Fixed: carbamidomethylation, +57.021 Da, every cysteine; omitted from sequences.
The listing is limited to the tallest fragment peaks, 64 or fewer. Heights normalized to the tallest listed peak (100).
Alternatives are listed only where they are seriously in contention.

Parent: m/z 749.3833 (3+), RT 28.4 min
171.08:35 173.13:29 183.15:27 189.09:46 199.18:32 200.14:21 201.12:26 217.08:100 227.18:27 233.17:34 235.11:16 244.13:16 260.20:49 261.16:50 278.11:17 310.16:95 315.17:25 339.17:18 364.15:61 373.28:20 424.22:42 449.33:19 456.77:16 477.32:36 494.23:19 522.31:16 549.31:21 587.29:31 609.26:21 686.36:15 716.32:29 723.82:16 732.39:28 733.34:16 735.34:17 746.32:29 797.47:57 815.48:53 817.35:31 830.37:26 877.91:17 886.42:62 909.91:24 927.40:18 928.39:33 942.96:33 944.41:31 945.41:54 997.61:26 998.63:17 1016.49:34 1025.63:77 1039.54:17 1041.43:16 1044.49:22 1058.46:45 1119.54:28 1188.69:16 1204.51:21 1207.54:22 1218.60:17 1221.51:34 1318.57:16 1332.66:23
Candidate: ILLHPGPSPLYNNNEYYNK
Estimated confidence: 99%
Formula: C104H152N26O30
Monoisotopic mass: 2245.1168 Da
Error: +5.0 ppm
Matched intensity: 40%
Bonds covered: 12 of 18
Observed mass: 2245.128 Da
Matched peaks: 1025.63 b10, 797.47 b8-H2O, 945.41 y16-NH3²⁺, 815.48 b8, 261.16 y2, 1058.46 y8, 424.22 y3, 477.32 b4, 1221.51 y9, 199.18 a2, 944.41 y7, 587.29 y4, 716.32 y5, 227.18 b2, 830.37 y6, 549.31 int PGPSPL, 1204.51 y9-NH3, 449.33 a4, 339.17 int PGPS, 927.40 y7-NH3, 1041.43 y8-NH3, 1188.69 b11, 456.77 b9²⁺, 244.13 y2-NH3
Likely interfering peptide: TDFITNSHNVDECENVILK, 3+, precursor 750.03. Ions: 217.08 b2, 260.20 y2, 364.15 b3, 373.28 y3, 1119.54 y9, 1218.60 y10

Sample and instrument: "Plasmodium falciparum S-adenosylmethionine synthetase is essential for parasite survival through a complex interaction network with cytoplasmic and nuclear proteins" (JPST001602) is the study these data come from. Conditions of this sample: organism: Plasmodium falciparum; strain: NF54; extract: streptavidin pull-down of biotinylated proteins; method: nanoLC-MS/MS Orbitrap Exploris 480 DDA positive mode. Peptides were produced with trypsin as the protease. Fragmentation used: HCD.